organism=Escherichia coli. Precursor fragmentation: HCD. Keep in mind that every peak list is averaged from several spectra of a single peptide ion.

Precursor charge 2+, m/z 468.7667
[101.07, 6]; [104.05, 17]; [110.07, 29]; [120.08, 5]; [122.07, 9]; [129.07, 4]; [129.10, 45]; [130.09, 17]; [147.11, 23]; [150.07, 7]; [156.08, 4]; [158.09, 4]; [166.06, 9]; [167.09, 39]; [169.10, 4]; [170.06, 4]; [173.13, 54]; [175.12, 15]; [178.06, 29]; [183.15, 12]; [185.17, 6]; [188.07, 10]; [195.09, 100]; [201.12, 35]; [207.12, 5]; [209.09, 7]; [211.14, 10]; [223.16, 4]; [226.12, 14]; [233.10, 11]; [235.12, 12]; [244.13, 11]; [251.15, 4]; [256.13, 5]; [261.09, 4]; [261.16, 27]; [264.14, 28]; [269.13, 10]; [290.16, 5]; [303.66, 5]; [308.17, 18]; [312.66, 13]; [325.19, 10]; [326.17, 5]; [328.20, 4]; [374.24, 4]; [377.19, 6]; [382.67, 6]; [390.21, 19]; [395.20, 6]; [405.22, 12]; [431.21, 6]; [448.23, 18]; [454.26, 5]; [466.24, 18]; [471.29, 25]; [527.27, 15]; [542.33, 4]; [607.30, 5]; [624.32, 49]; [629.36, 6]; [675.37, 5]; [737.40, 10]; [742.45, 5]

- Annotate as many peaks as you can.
  147.11 (y1), 261.16 (y2), 374.24 (y3), 471.29 (y4), 542.33 (y5), 629.36 (y6), 742.45 (y7), 195.09 (b2), 308.17 (b3), 395.20 (b4), 466.24 (b5), 129.10 (y1-H2O), 130.09 (y1-NH3), 244.13 (y2-NH3), 454.26 (y4-NH3), 290.16 (b3-H2O), 377.19 (b4-H2O), 448.23 (b5-H2O), 167.09 (a2), 256.13 (internal-SAP), 325.19 (internal-PLN), 110.07 (H immonium)

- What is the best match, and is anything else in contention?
    GHLSAPLNK - near certain, 99%

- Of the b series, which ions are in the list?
  b2, b3, b4 and b5.